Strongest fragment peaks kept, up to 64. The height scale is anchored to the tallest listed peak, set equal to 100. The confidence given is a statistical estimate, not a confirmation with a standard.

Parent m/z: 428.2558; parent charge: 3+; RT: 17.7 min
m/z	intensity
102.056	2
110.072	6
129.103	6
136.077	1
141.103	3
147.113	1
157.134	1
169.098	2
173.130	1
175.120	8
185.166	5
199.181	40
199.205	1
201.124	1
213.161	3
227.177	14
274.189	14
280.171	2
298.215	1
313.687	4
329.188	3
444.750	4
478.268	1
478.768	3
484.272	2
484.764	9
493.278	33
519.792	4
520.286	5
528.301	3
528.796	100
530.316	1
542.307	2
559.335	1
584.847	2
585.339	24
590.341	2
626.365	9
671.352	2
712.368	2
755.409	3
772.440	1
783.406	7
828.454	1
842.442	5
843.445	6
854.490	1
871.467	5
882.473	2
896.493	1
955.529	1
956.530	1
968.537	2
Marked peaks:
y1	175.12
y2	274.19
y4	559.34
y4^2	280.17
y7^2	444.75
y8^2	493.28
y8^3	329.19
y9^2	528.80
y10^2	585.34
b2	227.18
b3	298.22
y4-NH3	542.31
y5-NH3	671.35
y7-NH3	871.47
y8-H2O^2	484.27
y8-NH3^2	484.76
y9-H2O^2	519.79
y9-NH3^2	520.29
a2	199.18
internal AP-CO	141.10
internal AP	169.10
internal SI-CO	173.13
internal SI	201.12
internal PSIERE	712.37
E immonium	102.06
Best match: LIAPSIEREVR (99%)
PTMs: none
Calculated mass: 1281.7405 Da
Share of listed intensity explained: 78%
Bonds covered: 7 of 10
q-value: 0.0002
Protein's organism: Acididesulfobacillus acetoxydans
Looks chimeric with: LLVLSEPPKER (3+, m/z 427.59): y5 626.37, y6 755.41, y7 842.44, y8 955.53

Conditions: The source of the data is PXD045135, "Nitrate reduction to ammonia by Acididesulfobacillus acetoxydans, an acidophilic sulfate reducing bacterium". This one is from Acididesulfobacillus acetoxydans. Recorded for this sample: strain: DSM 29876; material: cells; medium: anoxic basal medium with glycerol and yeast extract; time: mid-exponential phase; treatment: sulfate as electron acceptor (20 mM sulfate). Cleavage enzyme: trypsin. Fragmentation: HCD; instrument: Orbitrap Exploris 480.